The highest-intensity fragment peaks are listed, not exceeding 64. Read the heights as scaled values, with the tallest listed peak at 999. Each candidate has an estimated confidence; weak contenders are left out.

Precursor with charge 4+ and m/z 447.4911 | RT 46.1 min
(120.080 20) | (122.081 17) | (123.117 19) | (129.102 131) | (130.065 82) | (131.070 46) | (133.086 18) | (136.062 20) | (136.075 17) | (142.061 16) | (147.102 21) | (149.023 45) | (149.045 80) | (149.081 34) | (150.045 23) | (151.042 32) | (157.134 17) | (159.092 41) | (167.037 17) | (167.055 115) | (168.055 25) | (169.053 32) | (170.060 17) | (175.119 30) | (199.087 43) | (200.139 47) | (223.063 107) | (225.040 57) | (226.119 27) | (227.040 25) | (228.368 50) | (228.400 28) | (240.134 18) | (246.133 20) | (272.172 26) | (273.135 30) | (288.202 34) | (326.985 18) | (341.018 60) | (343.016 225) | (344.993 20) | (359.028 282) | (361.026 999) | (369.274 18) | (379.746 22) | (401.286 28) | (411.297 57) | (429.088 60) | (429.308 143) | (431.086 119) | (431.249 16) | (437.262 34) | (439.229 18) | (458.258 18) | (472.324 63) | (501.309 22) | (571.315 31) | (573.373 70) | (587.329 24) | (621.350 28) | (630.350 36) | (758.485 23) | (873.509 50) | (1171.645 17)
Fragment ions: 159.092 -> immonium W; 175.119 -> y1; 273.135 -> a2; 288.202 -> y2; 379.746 -> y7^2; 401.286 -> y3; 437.262 -> y8^2; 458.258 -> y12^3; 472.324 -> y4; 501.309 -> y9^2; 573.373 -> y5; 621.350 -> y11-18^2; 630.350 -> y11^2; 758.485 -> y7; 873.509 -> y8
Sequence: NWNIEEKDGKTAILR
Assignment confidence: 0.90
PTMs: none | Cleavages seen: 10 of 14 | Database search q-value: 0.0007 | From protein: Desmocollin-1 (DSC1, Q08554) | Protein positions: 618-632 | Species: Homo sapiens | Precursor neutral mass: 1785.935 Da | Order taken from the database: N1-N3, G9-K10

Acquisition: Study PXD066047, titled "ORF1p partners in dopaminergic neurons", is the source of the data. The study covers Homo sapiens and Mus musculus. The study identifies protein partners of endogenous LINE-1 ORF1p in differentiated dopaminergic neurons (human LUHMES and mouse MN9D) by immunoprecipitation with ORF1p antibodies versus rabbit IgG control, followed by quantitative LC-MS/MS. Sample conditions: material: differentiated dopaminergic neurons. Protein digestion was performed with trypsin. MS instrument: Orbitrap Exploris 480 | fragmentation: HCD.